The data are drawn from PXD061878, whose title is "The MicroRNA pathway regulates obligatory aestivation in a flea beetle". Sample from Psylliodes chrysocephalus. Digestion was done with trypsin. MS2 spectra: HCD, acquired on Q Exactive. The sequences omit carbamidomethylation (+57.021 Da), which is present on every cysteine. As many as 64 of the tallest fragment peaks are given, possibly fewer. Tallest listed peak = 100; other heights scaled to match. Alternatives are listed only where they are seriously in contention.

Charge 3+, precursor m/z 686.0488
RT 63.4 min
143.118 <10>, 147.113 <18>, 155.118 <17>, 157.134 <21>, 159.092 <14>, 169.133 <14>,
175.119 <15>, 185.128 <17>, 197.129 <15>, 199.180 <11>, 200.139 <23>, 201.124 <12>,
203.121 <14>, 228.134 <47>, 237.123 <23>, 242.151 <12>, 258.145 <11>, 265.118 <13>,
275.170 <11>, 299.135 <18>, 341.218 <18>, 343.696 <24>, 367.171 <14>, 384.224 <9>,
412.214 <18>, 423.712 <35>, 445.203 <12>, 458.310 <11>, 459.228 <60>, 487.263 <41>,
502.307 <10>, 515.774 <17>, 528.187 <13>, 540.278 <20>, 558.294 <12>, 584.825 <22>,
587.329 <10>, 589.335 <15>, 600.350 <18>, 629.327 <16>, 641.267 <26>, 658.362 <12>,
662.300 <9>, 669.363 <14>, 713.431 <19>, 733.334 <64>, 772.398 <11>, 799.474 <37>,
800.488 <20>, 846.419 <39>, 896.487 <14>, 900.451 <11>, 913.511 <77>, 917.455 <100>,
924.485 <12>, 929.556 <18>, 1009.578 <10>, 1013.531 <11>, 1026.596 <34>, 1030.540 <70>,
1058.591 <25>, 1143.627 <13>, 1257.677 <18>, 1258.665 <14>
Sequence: KCPFEAIAIINLPSNLQK [very high]
Chemical formula: C93H154N24O26S | Intensity explained: 64% | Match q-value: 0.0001 | Order not fixed by the main ion series: K1-E5, S14-L16
Ions assigned:
917.46 b(8)
913.51 y(8)
1030.54 b(9)
733.33 b(6)
459.23 b(8)²⁺
228.13 internal-IN
846.42 b(7)
799.47 y(7)
423.71 b(7)²⁺
1026.60 y(9)
343.70 y(6)²⁺
200.14 internal-IN-CO
157.13 internal-AI-CO
540.28 internal-PSNLQ
341.22 internal-IIN
1257.68 b(11)
147.11 y(1)
299.14 internal-PSN
515.77 b(9)²⁺
185.13 internal-AI
629.33 internal-PFEAIA
589.34 y(5)
367.17 b(6)²⁺
896.49 y(8)-NH3
669.36 y(6)-NH3
1143.63 b(10)
558.29 internal-PFEAI
242.15 internal-LQ
258.15 y(2)-NH3
275.17 y(2)
1009.58 y(9)-NH3
662.30 b(5)